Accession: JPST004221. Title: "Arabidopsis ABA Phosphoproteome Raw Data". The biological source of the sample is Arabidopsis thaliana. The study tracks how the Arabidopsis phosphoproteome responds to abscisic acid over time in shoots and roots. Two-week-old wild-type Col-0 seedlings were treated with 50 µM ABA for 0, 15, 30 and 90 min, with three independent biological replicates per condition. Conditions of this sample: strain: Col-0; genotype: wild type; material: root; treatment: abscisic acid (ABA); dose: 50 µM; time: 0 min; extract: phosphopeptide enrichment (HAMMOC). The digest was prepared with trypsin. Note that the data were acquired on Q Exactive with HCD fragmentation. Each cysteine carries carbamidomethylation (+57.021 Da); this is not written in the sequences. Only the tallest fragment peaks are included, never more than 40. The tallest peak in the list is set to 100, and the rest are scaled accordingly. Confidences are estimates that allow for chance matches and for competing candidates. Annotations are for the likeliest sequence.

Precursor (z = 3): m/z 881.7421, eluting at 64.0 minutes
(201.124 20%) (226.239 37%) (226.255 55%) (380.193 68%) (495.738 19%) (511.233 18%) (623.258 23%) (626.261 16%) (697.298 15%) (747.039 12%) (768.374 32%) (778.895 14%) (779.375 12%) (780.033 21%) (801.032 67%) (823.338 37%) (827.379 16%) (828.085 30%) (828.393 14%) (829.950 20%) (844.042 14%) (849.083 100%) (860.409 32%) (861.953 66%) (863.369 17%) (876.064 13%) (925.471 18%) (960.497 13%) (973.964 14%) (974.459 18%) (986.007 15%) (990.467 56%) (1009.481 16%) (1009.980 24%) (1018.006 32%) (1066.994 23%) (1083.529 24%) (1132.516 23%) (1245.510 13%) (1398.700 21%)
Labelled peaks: 779.375 is y7; 990.467 is y9; 495.738 is y9^2; 1398.700 is y13; 861.953 is y16^2; 973.964 is y18^2; 1009.481 is y19^2; 1066.994 is y20^2; 1132.516 is y21^2; 801.032 is y22^3; 844.042 is y23^3; 380.193 is b3; 511.233 is b4; 626.261 is b5; 697.298 is b6; 1245.510 is b11; 623.258 is b11^2; 827.379 is b15^2; 829.950 is y16-CH4SO^2; 960.497 is y19-H3PO4^2; 1018.006 is y20-H3PO4^2; 1083.529 is y21-H3PO4^2; 823.338 is b8-H3PO4; 849.083 is precursor-H3PO4^3; 860.409 is precursor-CH4SO^3; 876.064 is precursor-NH3^3; 974.459 is y18^2+i; 1009.980 is y19^2+i
Interpretation: IEHMDAGS(ph)PARPTPIPNGIEAM(ox)SR
Confidence: 0.90
Other contenders: none
Monoisotopic mass: 2642.1982 Da
Matched intensity: 74%
Cleavages seen: 10 of 23
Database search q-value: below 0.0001
Precursor neutral mass: 2642.204 Da